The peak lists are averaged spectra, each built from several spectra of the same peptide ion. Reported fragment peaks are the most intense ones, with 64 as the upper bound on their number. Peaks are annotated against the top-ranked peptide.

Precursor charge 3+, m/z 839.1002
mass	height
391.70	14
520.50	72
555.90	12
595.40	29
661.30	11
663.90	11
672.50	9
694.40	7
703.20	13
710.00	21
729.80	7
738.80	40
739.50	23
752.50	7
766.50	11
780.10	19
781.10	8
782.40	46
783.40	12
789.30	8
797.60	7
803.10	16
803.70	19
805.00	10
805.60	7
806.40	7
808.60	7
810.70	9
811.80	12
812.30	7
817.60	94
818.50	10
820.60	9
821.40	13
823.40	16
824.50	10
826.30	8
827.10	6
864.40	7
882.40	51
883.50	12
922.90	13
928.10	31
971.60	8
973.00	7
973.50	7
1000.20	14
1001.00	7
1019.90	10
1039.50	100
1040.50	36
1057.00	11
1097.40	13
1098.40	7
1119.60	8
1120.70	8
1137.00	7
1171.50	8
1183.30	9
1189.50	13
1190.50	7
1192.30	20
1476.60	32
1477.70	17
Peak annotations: 782.40 is y7, 391.70 is y7^2, 1039.50 is y9, 520.50 is y9^2, 555.90 is y10^2, 663.90 is y12^2, 817.60 is y15^2, 922.90 is y17^2, 973.00 is y18^2, 882.40 is b9, 1189.50 is b12, 595.40 is b12^2, 703.20 is b14^2, 1476.60 is b15, 738.80 is b15^2, 1057.00 is b21^2, 864.40 is b9-H2O, 694.40 is b14-H2O^2, 729.80 is b15-H2O^2, 783.40 is y7 isotope, 883.50 is b9 isotope, 1040.50 is y9 isotope, 1190.50 is b12 isotope, 1477.70 is b15 isotope
Sequence: TPTLASTPIPPISEAPC[+57.0215]PPNAEVR (90%)
Modified residues: carbamidomethylation on C17
Calculated mass: 2514.2788 Da
Explained intensity: 60%
Bonds covered: 8 of 23
Protein: Nestin (Nes, P21263)
Protein's organism: Rattus norvegicus

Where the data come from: The sample was sourced from Rattus norvegicus. For these spectra the fragmentation method was CID. Low-resolution MS/MS; allow 0.5 m/z on fragment masses.